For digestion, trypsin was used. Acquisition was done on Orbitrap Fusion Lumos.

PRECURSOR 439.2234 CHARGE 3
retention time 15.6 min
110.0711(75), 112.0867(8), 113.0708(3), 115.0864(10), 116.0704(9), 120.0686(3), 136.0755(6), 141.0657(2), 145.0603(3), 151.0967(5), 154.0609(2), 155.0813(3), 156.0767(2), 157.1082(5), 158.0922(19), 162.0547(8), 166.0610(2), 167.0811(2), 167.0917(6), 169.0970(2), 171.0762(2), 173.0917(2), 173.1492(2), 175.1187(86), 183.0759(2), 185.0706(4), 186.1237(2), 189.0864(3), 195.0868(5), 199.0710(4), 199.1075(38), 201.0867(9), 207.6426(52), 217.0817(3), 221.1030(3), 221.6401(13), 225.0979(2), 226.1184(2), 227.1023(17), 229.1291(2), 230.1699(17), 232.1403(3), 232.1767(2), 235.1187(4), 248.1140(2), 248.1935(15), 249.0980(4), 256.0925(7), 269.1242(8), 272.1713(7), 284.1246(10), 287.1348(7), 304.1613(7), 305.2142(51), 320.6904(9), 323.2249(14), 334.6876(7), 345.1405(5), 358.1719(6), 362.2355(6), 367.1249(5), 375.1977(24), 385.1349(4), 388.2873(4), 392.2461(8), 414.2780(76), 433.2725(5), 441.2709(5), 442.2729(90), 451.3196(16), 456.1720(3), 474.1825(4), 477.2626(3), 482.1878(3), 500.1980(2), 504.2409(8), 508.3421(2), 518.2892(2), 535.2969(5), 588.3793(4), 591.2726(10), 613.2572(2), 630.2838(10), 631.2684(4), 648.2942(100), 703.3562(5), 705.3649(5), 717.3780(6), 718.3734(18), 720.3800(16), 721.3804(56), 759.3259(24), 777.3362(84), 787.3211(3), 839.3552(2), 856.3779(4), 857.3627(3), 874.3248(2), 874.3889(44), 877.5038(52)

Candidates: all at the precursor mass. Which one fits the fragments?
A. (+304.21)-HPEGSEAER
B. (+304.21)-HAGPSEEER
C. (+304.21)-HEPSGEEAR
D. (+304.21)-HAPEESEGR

A ((+304.21)-HPEGSEAER). The b and y ions that match come to 11 for A, 5 for B, 8 for C and 5 for D.

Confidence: 99%
Labelled peaks:
mz,ion
648.2942,y6+
442.2729,b1+
175.1187,y1+
777.3362,y7+
414.2780,a1+
110.0711,H immonium
305.2142,whole tag
874.3889,y8+
199.1075,internal PE-CO
759.3259,y7-H2O+
375.1977,y3+
158.0922,y1-NH3+
227.1023,internal PE
221.6401,b1++
591.2726,y5+
284.1246,internal PEG
630.2838,y6-H2O+
201.0867,internal EA
112.0867,R-NH3 immonium
504.2409,y4+
304.1613,y2+
287.1348,y2-NH3+
334.6876,b3++
358.1719,y3-NH3+
345.1405,internal GSEA
157.1082,y1-H2O+
856.3779,y8-H2O+
631.2684,y6-NH3+
199.0710,internal SE-H2O
217.0817,internal SE
857.3627,y8-NH3+
145.0603,internal GS
189.0864,internal SE-CO
173.0917,internal EA-CO
500.1980,internal PEGSE
183.0759,internal EA-H2O